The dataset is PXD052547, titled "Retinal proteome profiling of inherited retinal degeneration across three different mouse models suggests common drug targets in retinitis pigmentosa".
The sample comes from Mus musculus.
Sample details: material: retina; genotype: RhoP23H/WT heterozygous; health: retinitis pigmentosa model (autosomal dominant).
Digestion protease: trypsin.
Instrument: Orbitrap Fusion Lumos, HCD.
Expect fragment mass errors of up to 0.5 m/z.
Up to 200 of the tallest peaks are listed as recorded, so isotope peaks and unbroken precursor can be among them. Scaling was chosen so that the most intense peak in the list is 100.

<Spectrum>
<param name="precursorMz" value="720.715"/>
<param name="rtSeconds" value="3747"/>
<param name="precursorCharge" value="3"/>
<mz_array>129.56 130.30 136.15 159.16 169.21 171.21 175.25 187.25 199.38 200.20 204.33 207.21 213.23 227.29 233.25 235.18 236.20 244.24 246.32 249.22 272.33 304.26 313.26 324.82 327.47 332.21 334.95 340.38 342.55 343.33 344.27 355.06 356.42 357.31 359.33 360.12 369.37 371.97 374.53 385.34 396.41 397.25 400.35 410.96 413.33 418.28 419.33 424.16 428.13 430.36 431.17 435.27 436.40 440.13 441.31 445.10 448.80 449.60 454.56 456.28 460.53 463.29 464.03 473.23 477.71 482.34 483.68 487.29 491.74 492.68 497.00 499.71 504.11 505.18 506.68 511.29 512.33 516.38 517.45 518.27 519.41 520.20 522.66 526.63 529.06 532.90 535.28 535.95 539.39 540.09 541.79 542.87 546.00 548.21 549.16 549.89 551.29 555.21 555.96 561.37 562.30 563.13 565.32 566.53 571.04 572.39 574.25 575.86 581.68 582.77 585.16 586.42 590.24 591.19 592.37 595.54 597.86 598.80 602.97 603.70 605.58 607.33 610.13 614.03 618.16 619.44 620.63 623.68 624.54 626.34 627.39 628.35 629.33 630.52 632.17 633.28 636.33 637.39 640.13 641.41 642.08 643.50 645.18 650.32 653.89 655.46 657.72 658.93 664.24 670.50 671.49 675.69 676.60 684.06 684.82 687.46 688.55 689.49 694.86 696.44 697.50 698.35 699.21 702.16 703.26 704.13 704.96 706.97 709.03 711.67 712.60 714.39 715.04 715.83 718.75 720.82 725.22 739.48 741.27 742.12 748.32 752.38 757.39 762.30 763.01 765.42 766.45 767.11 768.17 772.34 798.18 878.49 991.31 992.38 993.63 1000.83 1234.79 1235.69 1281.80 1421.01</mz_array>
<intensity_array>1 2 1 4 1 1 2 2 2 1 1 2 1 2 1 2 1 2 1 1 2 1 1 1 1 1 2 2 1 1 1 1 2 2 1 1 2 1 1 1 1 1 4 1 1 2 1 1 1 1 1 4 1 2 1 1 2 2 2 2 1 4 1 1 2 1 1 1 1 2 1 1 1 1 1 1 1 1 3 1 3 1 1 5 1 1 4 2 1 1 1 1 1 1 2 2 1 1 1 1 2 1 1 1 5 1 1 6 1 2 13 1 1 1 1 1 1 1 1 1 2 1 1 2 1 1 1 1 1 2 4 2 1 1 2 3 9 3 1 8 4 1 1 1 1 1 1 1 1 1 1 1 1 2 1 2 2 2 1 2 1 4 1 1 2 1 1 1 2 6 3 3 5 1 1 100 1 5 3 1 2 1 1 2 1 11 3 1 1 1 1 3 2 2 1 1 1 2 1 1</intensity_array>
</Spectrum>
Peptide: RKDPELWGSVLLESNPYR picked at isotope +1 [85%]
Modifications: none
Elemental formula: C97H151N27O29
Calculated mass: 2158.1171 Da
Share of listed intensity explained: 20%
Bonds covered: 11 of 17
Order taken from the database: R1-D3, P4-E5, G8-S9, S14-N15, P16-Y17
Marked peaks: 175.25 (y1); 435.27 (y3); 636.33 (y5); 765.42 (y6); 878.49 (y7); 546.00 (y9++); 1234.79 (y11); 400.35 (b3); 626.34 (b5); 739.48 (b6); 463.29 (b7++); 535.28 (b9++); 585.16 (b10++); 1281.80 (b11); 641.41 (b11++); 698.35 (b12++); 418.28 (y3-NH3); 136.15 (imm. Y); 159.16 (imm. W); 436.40 (y3 M+1); 637.39 (y5 M+1); 766.45 (y6 M+1)